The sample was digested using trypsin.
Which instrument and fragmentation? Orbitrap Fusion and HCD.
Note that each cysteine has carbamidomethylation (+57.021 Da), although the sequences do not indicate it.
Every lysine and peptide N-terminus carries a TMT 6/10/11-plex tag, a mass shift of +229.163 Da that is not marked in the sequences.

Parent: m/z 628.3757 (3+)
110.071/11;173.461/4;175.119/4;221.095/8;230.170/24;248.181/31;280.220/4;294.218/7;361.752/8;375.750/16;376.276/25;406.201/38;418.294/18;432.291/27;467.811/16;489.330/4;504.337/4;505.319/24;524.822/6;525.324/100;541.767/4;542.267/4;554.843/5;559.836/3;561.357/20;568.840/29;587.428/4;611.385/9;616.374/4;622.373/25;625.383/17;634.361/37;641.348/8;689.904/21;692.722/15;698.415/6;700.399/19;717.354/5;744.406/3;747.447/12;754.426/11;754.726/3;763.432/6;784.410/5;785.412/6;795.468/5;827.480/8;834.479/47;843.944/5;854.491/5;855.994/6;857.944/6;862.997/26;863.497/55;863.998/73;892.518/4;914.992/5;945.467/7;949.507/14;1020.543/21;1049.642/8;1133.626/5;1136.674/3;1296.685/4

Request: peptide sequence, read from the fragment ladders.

The precursor's neutral mass is 1882.105 Da, given m/z 628.3757 and charge 3+.

y ladder from the C-terminus, baseline water + proton = 19.018:
y1 376.276: +357.258 = K(+229.16)
y2 505.319: +129.043 = E
y3 634.361: +129.042 = E
y4 747.447: +113.086 = L/I
y5 834.479: +87.032 = S
y6 949.507: +115.028 = D
y7 1020.543: +71.036 = A
y8 1133.626: +113.083 = L/I
y9 1296.685: +163.059 = Y
Difference between MH+ and the last y ion: 586.43 = K(+229.16) with the terminal +229.16

We read the b series from the N-terminus, starting from a proton (1.007):
b1 587.428: +586.421 = K(+229.16) with the terminal +229.16
b 1049.642: +462.214 = unidentified residues
b 1136.674: +87.032 = S

The peptide KYIADSLEEK is the match, with a theoretical mass of 1882.102 Da. The masses do not tell L from I, so that choice is not read from the ladders.

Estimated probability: 99%
Matched peaks: 230.170 [tag ion] | 294.218 [b1²⁺] | 375.750 [b2²⁺] | 376.276 [y1] | 432.291 [b3²⁺] | 467.811 [b4²⁺] | 505.319 [y2] | 525.324 [b5²⁺] | 559.836 [b6-H2O²⁺] | 568.840 [b6²⁺] | 587.428 [b1] | 616.374 [b7-H2O²⁺] | 622.373 [precursor-H2O³⁺] | 625.383 [b7²⁺] | 634.361 [y3] | 689.904 [b8²⁺] | 747.447 [y4] | 754.426 [b9²⁺] | 834.479 [y5] | 949.507 [y6] | 1020.543 [y7] | 1049.642 [b5] | 1133.626 [y8] | 1136.674 [b6] | 1296.685 [y9]